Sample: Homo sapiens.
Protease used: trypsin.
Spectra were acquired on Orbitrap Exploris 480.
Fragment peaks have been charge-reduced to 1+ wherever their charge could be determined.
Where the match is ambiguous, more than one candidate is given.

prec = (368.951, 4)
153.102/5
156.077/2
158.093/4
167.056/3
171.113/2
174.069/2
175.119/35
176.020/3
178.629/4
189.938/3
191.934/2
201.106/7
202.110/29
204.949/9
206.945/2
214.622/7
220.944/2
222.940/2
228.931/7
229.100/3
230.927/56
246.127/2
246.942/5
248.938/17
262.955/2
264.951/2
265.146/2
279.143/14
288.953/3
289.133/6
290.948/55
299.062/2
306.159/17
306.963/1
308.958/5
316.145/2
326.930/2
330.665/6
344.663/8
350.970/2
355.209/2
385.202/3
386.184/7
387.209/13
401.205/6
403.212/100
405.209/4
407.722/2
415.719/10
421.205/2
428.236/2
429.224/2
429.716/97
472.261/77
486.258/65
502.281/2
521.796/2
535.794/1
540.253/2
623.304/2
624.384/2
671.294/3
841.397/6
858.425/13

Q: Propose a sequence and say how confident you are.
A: RRDEMLGLVPMR
Probability correct: 99%

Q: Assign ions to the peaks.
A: y1-NH3 at 158.093; int(LG) at 171.113; y1 at 175.119; int(PM-CO) at 201.106; y3(2+) at 202.110; b3(2+) at 214.622; int(PM) at 229.100; b4(2+) at 279.143; y2-NH3 at 289.133; y2 at 306.159; b5(2+) at 344.663; y3-H2O at 385.202; y3-NH3 at 386.184; b6(2+) at 401.205; y3 at 403.212; b7-NH3(2+) at 421.205; b3 at 428.236; b7(2+) at 429.716; b8(2+) at 486.258; y4 at 502.281; b9(2+) at 535.794; b4-NH3 at 540.253; b5-NH3 at 671.294; b7-NH3 at 841.397; b7 at 858.425

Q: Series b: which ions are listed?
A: b3, b4, b5, b6, b7, b8 and b9.

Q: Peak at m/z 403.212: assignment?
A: Ion: y3. m/z: 403.212. Corresponds to the last 3 residues (PMR), charge 1+.

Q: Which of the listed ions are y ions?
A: y1, y2, y3 and y4.

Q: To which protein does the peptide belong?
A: DNA repair protein RAD50 (RAD50, Q92878), residues 725 to 736.